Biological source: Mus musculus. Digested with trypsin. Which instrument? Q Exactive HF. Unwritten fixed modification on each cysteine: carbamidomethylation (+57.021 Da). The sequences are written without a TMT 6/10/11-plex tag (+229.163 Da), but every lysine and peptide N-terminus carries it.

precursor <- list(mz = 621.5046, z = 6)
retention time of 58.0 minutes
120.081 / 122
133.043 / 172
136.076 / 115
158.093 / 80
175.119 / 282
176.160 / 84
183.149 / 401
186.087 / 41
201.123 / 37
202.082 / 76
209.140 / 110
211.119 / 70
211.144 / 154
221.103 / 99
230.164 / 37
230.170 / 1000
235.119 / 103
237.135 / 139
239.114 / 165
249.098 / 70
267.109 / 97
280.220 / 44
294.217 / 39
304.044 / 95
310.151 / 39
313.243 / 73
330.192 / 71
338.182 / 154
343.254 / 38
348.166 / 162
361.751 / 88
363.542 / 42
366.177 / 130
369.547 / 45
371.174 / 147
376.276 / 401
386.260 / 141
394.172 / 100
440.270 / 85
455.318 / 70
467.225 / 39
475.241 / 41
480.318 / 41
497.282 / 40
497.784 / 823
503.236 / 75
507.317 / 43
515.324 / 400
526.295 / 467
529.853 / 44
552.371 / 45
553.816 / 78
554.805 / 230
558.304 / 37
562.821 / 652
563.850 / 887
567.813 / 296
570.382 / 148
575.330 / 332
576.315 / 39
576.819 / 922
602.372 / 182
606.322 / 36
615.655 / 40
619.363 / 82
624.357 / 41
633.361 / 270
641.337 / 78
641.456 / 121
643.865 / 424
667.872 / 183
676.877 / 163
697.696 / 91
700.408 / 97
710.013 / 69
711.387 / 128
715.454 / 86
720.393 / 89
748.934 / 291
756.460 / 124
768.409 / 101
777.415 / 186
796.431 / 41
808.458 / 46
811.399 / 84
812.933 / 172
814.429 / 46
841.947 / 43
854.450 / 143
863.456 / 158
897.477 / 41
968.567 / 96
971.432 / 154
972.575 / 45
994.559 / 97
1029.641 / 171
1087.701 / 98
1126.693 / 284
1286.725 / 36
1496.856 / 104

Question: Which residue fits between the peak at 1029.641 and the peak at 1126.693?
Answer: With a residue mass of 97.053, proline (P) matches the gap of 97.052.

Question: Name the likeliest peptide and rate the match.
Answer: KYEDGTISSNATHVEHPLCPPKPGFVR [0.99]

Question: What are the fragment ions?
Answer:
120.08,immonium F
133.04,immonium C(cam)
136.08,immonium Y
158.09,y1-NH3
175.12,y1
183.15,int PL-CO
186.09,int NA
201.12,int IS
202.08,int SN
209.14,int HV-CO
211.12,int TH-CO
211.14,int PL
221.10,int TH-H2O
230.17,whole tag
235.12,int HP
237.14,int HV
239.11,int TH
249.10,int EH-H2O
267.11,int EH
294.22,b1(2+)
310.15,int ATH
338.18,int THV
348.17,int HVE-H2O
366.18,int HVE
371.17,int PLC
440.27,b3(2+)
455.32,int PK
467.23,int THVE
497.78,b4(2+)
503.24,int HVEH
515.32,y7(2+)
526.30,b5(2+)
552.37,int PPK
558.30,y5-NH3
563.85,y8(2+)
567.81,b6-H2O(2+)
575.33,y5
576.82,b6(2+)
624.36,b7-H2O(2+)
633.36,b7(2+)
643.87,y9(2+)
667.87,b8-H2O(2+)
676.88,b8(2+)
697.70,b15(3+)
700.41,y10(2+)
711.39,b9-H2O(2+)
720.39,b9(2+)
748.93,y11(2+)
756.46,int PKPGF
768.41,b10-H2O(2+)
777.42,b10(2+)
812.93,b11(2+)
854.45,b12-H2O(2+)
863.46,b12(2+)
994.56,b4
1029.64,y7
1126.69,y8
1286.73,y9
1496.86,y11

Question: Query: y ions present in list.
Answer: y1, y5, y7, y8, y9, y10 and y11.